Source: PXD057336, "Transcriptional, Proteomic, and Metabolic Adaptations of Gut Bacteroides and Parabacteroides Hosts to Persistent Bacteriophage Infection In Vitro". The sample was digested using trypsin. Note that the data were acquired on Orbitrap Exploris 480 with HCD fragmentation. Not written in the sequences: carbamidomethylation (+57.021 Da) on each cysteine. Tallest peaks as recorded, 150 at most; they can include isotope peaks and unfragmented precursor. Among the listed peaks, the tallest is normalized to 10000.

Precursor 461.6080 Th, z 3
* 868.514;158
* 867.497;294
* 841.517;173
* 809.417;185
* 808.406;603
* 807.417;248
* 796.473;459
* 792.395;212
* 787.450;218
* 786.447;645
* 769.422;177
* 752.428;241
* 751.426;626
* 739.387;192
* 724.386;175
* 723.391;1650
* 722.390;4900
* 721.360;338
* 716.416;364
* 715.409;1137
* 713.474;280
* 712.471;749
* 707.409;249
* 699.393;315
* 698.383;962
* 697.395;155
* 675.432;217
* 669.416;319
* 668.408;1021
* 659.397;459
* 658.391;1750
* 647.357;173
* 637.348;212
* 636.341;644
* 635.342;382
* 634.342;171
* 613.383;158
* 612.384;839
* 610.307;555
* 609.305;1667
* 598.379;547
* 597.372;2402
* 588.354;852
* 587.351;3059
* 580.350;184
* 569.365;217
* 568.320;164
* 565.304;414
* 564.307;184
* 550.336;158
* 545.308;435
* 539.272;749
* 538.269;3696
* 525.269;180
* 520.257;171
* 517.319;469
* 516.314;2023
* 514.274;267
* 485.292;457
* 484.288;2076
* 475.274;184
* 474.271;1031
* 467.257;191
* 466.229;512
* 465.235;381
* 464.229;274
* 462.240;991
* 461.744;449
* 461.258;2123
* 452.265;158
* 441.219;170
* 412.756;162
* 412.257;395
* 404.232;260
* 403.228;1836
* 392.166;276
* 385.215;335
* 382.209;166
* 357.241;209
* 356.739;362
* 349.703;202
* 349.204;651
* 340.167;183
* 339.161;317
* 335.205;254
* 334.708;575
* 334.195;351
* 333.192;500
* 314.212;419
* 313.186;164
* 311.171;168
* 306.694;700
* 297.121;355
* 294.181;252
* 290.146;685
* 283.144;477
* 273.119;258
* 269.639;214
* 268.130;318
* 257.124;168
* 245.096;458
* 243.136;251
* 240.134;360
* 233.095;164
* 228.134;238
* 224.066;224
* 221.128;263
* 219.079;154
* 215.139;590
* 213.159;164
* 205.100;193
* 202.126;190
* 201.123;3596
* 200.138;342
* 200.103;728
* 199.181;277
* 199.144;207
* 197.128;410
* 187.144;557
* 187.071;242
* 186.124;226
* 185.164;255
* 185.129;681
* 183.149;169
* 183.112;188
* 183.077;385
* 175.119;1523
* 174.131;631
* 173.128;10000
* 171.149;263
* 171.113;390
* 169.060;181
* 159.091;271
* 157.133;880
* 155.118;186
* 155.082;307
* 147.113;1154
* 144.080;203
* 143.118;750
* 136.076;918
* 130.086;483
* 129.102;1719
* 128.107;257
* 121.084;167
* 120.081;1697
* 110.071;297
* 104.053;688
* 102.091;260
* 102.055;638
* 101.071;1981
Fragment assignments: 175.119 y1 +R, 290.146 y2 +D, 403.228 y3 +I, 516.314 y4 +L, 587.351 y5 +A, 294.181 y5++, 715.409 y6 +Q, 786.447 y7 +A, 385.215 b4, 484.288 b5 +V, 597.372 b6 +L, 668.408 b7 +A, 334.708 b7++, 796.473 b8 +Q, 867.497 b9 +A, 273.119 y2-NH3, 697.395 y6-H2O, 698.383 y6-NH3, 349.204 y6-H2O++, 769.422 y7-NH3, 467.257 b5-NH3, 580.350 b6-NH3, 257.124 internal NAA, 313.186 internal LAQ, 412.257 internal VLAQ, 101.071 immonium Q, 349.703 y6-H2O++ 13C, 404.232 y3 13C, 485.292 b5 13C, 517.319 y4 13C, 588.354 y5 13C, 598.379 b6 13C, 669.416 b7 13C, 699.393 y6-NH3 13C, 716.416 y6 13C, 787.450 y7 13C
Leading candidate: KNAAVLAQALIDR
Confidence: 98%
Modifications: none
Chemical formula: C60H107N19O18
Calculated mass: 1381.8041 Da
Matched intensity: 28%
Cleavages seen: 9 of 12
Observed mass: 1381.802 Da
Probably co-isolated: TVLAPM[Oxidation]FK (2+), giving 147.113 y1, 201.123 b2, 441.219 y3, 538.269 y4, 609.305 y5, 722.390 y6